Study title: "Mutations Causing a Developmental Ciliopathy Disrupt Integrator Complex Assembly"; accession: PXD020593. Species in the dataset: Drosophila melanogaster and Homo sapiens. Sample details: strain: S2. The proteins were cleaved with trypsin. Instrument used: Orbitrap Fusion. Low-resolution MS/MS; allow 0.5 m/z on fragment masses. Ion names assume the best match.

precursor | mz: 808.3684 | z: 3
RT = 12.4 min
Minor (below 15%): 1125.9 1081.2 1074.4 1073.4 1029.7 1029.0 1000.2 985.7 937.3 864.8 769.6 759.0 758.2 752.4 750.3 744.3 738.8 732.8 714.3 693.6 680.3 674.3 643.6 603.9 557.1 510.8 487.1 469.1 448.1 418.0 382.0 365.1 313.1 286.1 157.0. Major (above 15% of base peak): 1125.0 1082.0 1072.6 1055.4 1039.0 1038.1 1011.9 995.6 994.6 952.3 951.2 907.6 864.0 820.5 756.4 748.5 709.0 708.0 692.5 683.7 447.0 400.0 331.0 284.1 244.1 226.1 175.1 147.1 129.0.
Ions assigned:
  147.1 y1 +K
  284.1 y2 +H
  447.0 y3 +Y
  758.2 y6 +PVD
  692.5 y12^2
  756.4 y13^2 +Q
  820.5 y14^2 +Q
  864.0 y15^2 +S
  907.6 y16^2 +S
  951.2 y17^2 +S
  994.6 y18^2 +S
  1038.1 y19^2 +S
  1125.0 y21^2 +SS
  175.1 b2 +SS
  129.0 y1-H2O
  1055.4 y9-H2O
  157.0 b2-H2O
  244.1 b3-H2O
  418.0 b5-H2O
  331.0 b4-H2O or y5^2
  448.1 y3+i
Rank 1: SSSSSSSSSQQPGRPSMPVDYHK
Conf.: high, 99%
Precursor error: +0.6 ppm | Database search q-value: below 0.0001 | Order taken from the database: P12-M17, P18-D20